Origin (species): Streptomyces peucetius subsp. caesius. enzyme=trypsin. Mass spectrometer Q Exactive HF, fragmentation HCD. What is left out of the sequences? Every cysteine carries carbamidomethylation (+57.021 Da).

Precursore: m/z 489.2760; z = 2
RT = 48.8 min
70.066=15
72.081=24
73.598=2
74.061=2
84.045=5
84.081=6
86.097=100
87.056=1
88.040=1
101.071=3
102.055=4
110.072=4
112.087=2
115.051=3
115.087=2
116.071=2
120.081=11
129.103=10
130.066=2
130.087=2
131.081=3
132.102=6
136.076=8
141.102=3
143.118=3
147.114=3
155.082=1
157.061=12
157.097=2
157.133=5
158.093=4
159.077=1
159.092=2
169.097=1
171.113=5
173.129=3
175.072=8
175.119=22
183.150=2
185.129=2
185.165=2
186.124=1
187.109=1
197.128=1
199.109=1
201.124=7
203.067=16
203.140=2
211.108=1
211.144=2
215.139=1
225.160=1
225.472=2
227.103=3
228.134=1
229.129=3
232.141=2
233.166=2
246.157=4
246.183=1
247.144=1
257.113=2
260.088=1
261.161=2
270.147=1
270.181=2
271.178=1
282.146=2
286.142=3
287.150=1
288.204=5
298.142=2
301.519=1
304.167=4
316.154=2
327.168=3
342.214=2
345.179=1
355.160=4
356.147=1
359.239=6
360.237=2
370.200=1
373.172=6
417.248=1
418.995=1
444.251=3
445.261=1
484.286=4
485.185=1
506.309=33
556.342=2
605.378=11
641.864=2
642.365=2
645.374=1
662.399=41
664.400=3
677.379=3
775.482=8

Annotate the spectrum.
175.119 = y1 +R; 246.157 = y2 +A; 359.239 = y3 +L; 506.309 = y4 +F; 605.378 = y5 +V; 662.399 = y6 +G; 775.482 = y7 +L; 203.067 = b2 +SD; 316.154 = b3 +L; 373.172 = b4 +G; 158.093 = y1-NH3; 229.129 = y2-NH3; 342.214 = y3-NH3; 645.374 = y6-NH3; 298.142 = b3-H2O; 355.160 = b4-H2O; 175.072 = a2; 345.179 = a4; 129.103 = internal-GV-CO; 143.118 = internal-LG-CO; 157.097 = internal-GV; 157.133 = internal-LA-CO; 171.113 = internal-LG; 185.129 = internal-LA; 233.166 = internal-FL-CO; 247.144 = internal-VF; 261.161 = internal-FL; 270.181 = internal-LGV; 286.142 = internal-DLG; 304.167 = internal-GVF; 417.248 = internal-LGVF; 72.081 = Imm-V; 86.097 = Imm-L/I; 88.040 = Imm-D; 112.087 = Imm-R-NH3; 120.081 = Imm-F

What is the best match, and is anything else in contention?
SDLGVFLAR
How sure: confident, 99%
Could also be: none in contention

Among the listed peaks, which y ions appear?
y1, y2, y3, y4, y5, y6 and y7.

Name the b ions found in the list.
b2, b3 and b4.